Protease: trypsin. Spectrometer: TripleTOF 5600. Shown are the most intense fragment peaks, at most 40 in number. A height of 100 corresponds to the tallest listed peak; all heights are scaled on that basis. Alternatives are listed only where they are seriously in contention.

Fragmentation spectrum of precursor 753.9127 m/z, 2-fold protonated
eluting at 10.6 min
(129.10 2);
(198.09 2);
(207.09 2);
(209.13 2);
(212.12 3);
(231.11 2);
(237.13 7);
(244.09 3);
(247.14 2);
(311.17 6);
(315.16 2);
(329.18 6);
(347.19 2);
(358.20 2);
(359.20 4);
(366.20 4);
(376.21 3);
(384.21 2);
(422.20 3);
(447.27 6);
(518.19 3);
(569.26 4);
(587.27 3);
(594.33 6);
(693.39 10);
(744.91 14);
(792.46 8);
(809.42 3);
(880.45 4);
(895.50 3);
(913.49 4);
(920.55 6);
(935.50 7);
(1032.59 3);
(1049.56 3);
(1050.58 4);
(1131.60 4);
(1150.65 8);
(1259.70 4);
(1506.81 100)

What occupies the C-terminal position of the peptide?
That is lysine (K).

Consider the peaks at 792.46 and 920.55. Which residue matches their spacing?
gap=128.09; residue=lysine (K); residue mass=128.09

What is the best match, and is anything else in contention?
#1 EGGITEKVVFAQTK	99%

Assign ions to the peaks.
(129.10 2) [y1-18];
(198.09 2) [?];
(207.09 2) [?];
(209.13 2) [?];
(212.12 3) [?];
(231.11 2) [?];
(237.13 7) [?];
(244.09 3) [b3];
(247.14 2) [?];
(311.17 6) [?];
(315.16 2) [?];
(329.18 6) [GGIT internal];
(347.19 2) [?];
(358.20 2) [y3-18];
(359.20 4) [y3-17];
(366.20 4) [?];
(376.21 3) [?];
(384.21 2) [?];
(422.20 3) [?];
(447.27 6) [y4];
(518.19 3) [?];
(569.26 4) [b6-18];
(587.27 3) [b6];
(594.33 6) [y5];
(693.39 10) [y6];
(744.91 14) [precursor-18^2];
(792.46 8) [y7];
(809.42 3) [?];
(880.45 4) [?];
(895.50 3) [b9-18];
(913.49 4) [b9];
(920.55 6) [y8];
(935.50 7) [?];
(1032.59 3) [y9-17];
(1049.56 3) [?];
(1050.58 4) [?];
(1131.60 4) [b11];
(1150.65 8) [y10];
(1259.70 4) [?];
(1506.81 100) [precursor]

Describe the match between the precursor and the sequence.
The calculated m/z comes out at 753.9118, for an error of +1.3 ppm.